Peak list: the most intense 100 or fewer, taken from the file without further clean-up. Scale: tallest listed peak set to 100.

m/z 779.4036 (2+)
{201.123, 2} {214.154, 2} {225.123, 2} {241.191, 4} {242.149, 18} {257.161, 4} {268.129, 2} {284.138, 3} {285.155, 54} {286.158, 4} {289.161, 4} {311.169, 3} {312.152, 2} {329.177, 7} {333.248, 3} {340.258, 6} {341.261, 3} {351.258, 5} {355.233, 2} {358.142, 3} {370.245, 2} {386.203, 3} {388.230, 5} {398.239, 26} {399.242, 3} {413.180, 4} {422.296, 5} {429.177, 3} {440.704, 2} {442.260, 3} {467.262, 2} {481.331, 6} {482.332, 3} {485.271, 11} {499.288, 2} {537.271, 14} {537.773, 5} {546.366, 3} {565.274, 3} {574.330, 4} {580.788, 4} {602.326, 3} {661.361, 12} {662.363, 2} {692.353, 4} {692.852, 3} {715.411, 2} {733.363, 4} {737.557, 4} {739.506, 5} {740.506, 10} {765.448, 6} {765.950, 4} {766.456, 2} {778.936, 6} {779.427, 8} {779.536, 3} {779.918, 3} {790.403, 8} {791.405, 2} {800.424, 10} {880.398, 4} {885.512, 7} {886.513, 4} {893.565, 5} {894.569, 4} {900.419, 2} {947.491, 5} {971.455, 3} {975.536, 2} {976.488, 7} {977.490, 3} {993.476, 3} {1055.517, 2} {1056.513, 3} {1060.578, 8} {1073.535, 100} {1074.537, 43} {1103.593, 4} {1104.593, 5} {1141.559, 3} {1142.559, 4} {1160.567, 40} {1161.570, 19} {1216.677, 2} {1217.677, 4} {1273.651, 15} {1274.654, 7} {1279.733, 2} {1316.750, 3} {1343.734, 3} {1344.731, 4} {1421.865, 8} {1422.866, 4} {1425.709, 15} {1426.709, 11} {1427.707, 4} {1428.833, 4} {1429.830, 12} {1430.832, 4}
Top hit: [Carbamyl]-LQLSPWESSVVNR - almost certain, 99%
Modified residues: carbamylation on the N-terminus
Molecular formula: C68H108N20O22
Calculated mass: 1556.7947 Da
Precursor error: -1.3 ppm
Matched intensity: 61%
Cleavages seen: 9 of 12
Measured neutral mass: 1556.793 Da
Fragment matches: int(LS) (201.123), int(QL-CO) (214.154), int(QL) (242.149), a2+ (257.161), b2-NH3+ (268.129), int(PW) (284.138), b2+ (285.155), b2+ isotope (286.158), y2+ (289.161), a3+ (370.245), y3+ (388.230), b3+ (398.239), b3+ isotope (399.242), int(PWE) (413.180), b4-H2O+ (467.262), b4+ (485.271), y9++ (537.271), y9++ isotope (537.773), y5+ (574.330), y10++ (580.788), y6+ (661.361), y6+ isotope (662.363), y12-H2O++ (692.353), y12-H2O++ isotope (692.852), y7+ (790.403), y7+ isotope (791.405), y8+ (976.488), y8+ isotope (977.490), y9-H2O+ (1055.517), y9-NH3+ (1056.513), y9+ (1073.535), y9+ isotope (1074.537), y10-H2O+ (1142.559), y10+ (1160.567), y10+ isotope (1161.570), y11+ (1273.651), y11+ isotope (1274.654)

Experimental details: Sampled organism(s): Homo sapiens. The enzyme used for digestion was trypsin. Fragmentation | HCD.